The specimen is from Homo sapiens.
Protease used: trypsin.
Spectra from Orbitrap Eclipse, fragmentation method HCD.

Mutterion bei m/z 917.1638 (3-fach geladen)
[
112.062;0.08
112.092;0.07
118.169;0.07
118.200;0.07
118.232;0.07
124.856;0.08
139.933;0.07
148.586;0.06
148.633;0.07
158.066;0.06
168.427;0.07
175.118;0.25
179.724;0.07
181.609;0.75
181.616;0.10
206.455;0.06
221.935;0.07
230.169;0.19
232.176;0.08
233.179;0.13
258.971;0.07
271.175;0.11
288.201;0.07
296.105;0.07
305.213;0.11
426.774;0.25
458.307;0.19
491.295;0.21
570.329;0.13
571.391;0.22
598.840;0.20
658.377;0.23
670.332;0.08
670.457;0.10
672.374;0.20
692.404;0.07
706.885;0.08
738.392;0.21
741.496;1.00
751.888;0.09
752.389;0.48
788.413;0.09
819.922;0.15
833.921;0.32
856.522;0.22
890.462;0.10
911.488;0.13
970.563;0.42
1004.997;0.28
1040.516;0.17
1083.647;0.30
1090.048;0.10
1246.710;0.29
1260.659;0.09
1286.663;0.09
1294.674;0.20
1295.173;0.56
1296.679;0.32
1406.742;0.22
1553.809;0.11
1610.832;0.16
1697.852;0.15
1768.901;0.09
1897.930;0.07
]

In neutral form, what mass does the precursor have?
2748.470 Da = 3 × (m/z − 1.00728).

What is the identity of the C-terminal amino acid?
Arginine (R).

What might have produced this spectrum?
(+304.21)-K(+304.21)DEASGFC(+57.02)YLNDAVLGILR (0.99)

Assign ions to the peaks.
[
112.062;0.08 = unassigned
112.092;0.07 = unassigned
118.169;0.07 = unassigned
118.200;0.07 = unassigned
118.232;0.07 = unassigned
124.856;0.08 = unassigned
139.933;0.07 = unassigned
148.586;0.06 = unassigned
148.633;0.07 = unassigned
158.066;0.06 = unassigned
168.427;0.07 = unassigned
175.118;0.25 = y1
179.724;0.07 = unassigned
181.609;0.75 = unassigned
181.616;0.10 = unassigned
206.455;0.06 = unassigned
221.935;0.07 = unassigned
230.169;0.19 = unassigned
232.176;0.08 = unassigned
233.179;0.13 = unassigned
258.971;0.07 = unassigned
271.175;0.11 = y2-NH3
288.201;0.07 = y2
296.105;0.07 = unassigned
305.213;0.11 = whole tag
426.774;0.25 = b2++
458.307;0.19 = y4
491.295;0.21 = b3++
570.329;0.13 = b5++
571.391;0.22 = y5
598.840;0.20 = b6++
658.377;0.23 = unassigned
670.332;0.08 = unassigned
670.457;0.10 = y6
672.374;0.20 = b7++
692.404;0.07 = unassigned
706.885;0.08 = unassigned
738.392;0.21 = unassigned
741.496;1.00 = y7
751.888;0.09 = unassigned
752.389;0.48 = b8++
788.413;0.09 = unassigned
819.922;0.15 = unassigned
833.921;0.32 = b9++
856.522;0.22 = y8
890.462;0.10 = b10++
911.488;0.13 = precursor-NH3+++
970.563;0.42 = y9
1004.997;0.28 = b12++
1040.516;0.17 = b13++
1083.647;0.30 = y10
1090.048;0.10 = b14++
1246.710;0.29 = y11
1260.659;0.09 = unassigned
1286.663;0.09 = unassigned
1294.674;0.20 = unassigned
1295.173;0.56 = unassigned
1296.679;0.32 = unassigned
1406.742;0.22 = y12
1553.809;0.11 = y13
1610.832;0.16 = y14
1697.852;0.15 = y15
1768.901;0.09 = y16
1897.930;0.07 = y17
]

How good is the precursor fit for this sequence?
Theoretical m/z = 917.1661, thus error = -2.5 ppm.